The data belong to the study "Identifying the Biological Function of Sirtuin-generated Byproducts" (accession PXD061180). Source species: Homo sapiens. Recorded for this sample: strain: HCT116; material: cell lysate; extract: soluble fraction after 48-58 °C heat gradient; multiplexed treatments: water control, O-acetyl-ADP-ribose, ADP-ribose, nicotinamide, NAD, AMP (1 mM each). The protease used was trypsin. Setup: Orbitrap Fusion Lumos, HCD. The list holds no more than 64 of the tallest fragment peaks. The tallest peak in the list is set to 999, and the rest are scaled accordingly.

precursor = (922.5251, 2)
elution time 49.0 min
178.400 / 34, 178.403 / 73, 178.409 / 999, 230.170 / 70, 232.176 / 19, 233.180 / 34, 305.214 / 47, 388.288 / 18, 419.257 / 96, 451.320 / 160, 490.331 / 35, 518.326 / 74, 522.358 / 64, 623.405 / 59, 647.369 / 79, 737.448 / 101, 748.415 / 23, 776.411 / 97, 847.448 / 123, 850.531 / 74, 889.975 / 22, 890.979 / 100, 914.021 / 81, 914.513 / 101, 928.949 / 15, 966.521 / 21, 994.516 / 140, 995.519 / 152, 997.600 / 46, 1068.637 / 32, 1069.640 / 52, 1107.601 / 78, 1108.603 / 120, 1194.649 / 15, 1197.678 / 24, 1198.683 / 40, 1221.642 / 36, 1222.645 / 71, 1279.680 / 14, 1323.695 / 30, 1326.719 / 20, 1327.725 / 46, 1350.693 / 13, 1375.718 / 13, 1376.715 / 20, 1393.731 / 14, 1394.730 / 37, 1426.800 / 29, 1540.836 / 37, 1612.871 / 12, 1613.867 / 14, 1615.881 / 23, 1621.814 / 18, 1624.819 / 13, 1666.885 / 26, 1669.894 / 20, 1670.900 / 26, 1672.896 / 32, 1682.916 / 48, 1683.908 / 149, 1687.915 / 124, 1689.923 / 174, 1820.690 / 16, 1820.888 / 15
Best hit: (+304.21)-NVEEAFINTAK(+304.21), probability 0.99
Modified residues: a TMTpro tag on the N-terminus and a TMTpro tag on K11 | Formula: C70[13C]14H136N16[15N]4O25 | Calculated mass: 1843.0337 Da | Error: +1.1 ppm | Precursor neutral mass: 1843.036 Da
Fragment annotation:
  305.214 cleaved tag
  419.257 b1
  451.320 y1
  490.331 a2
  518.326 b2
  522.358 y2
  623.405 y3
  647.369 b3
  737.448 y4
  748.415 a4
  776.411 b4
  847.448 b5
  850.531 y5
  966.521 a6
  994.516 b6
  995.519 b6 isotope
  997.600 y6
  1068.637 y7
  1107.601 b7
  1197.678 y8
  1221.642 b8
  1326.719 y9
  1375.718 b10-H2O
  1376.715 b10-H2O isotope
  1393.731 b10